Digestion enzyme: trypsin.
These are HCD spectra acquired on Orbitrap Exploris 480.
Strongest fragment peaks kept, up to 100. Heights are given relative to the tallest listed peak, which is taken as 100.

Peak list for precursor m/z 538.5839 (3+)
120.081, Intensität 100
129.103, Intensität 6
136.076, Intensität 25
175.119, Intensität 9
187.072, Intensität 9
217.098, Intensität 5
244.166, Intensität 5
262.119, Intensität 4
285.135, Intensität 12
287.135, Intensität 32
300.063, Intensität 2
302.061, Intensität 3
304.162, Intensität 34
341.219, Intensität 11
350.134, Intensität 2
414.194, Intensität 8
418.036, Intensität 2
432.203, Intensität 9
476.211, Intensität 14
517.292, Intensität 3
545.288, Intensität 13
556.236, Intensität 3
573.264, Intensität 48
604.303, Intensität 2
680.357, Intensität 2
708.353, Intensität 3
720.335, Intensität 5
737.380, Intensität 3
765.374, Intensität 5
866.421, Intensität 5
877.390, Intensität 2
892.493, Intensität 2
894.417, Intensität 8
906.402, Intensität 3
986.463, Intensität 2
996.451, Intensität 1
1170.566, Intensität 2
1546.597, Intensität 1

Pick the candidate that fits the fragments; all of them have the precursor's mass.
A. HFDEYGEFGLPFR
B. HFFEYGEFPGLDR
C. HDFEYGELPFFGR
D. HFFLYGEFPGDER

It is D, HFFLYGEFPGDER. Totals of matched b and y ions: 2 for A, 3 for B, 1 for C and 13 for D.

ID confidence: 99%
Fragment ions:
immonium F: 120.081
y5: 573.264
y2: 304.162
y5++: 287.135
immonium Y: 136.076
y4: 476.211
b4: 545.288
b2: 285.135
b3: 432.203
internal-GE: 187.072
y1: 175.119
b7: 894.417
b3-H2O: 414.194
b6: 765.374
a7: 866.421
y6: 720.335
a6: 737.380
y8: 906.402
a4: 517.292
y5-NH3: 556.236
b5: 708.353
internal-YGE: 350.134
a5: 680.357